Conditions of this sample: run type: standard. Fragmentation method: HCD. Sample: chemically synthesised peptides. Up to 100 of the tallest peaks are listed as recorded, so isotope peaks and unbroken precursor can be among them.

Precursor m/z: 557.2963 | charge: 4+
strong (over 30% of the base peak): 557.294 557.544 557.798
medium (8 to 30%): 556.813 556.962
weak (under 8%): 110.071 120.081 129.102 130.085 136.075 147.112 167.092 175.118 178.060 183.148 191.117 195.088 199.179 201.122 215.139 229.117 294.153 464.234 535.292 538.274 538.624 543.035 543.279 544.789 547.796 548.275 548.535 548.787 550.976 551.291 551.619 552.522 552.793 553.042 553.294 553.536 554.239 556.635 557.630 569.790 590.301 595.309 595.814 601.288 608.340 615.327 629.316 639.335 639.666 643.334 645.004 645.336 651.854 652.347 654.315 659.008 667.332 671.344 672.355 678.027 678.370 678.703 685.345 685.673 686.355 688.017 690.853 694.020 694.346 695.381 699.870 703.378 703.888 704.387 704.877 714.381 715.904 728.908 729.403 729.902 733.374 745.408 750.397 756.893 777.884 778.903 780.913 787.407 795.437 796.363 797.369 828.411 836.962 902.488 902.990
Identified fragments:
- y1 +K, 147.112
- y4 +TSE, 464.234
- y5 +H, 601.288
- y6 +L, 714.381
- y7 +N, 828.411
- y9++ +FL, 544.789
- y10++ +T, 595.309
- y11++ +L, 651.854
- y12++ +K, 715.904
- y14++ +IE, 836.962
- y15++ +M, 902.488
- y16+++ +E, 645.004
- y17+++ +V, 678.027
- y18++++ +H, 543.035
- b2 +GH, 195.088
- b3 +V, 294.153
- b5 +EM, 554.239
- b6 +I, 667.332
- b7 +E, 796.363
- b10++ +KLT, 569.790
- b11++ +F, 643.334
- b12++ +L, 699.870
- b13++ +N, 756.893
- b18+++, 694.020
- y1-H2O, 129.102
- y1-NH3, 130.085
- a2, 167.092
- prec-H2O++++, 552.793
- prec-NH3++++, 553.042
- prec++++, 557.294
- imm H, 110.071
- imm F, 120.081
- prec-NH3++++ iso1, 553.294
- prec++++ iso1, 557.544
- prec++++ iso2, 557.798
- y10++ iso1, 595.814
- y16+++ iso1, 645.336
- b7 iso1, 797.369
- y15++ iso1, 902.990
Top hit: GHVEMIEKLTFLNLHTSEK
Conf.: 0.99
Chemical formula: C99H160N26O30S
Calculated monoisotopic mass: 2225.1514 Da
Precursor error: +2.1 ppm
Observed mass: 2225.156 Da
Residues the ladder does not order: T16-E18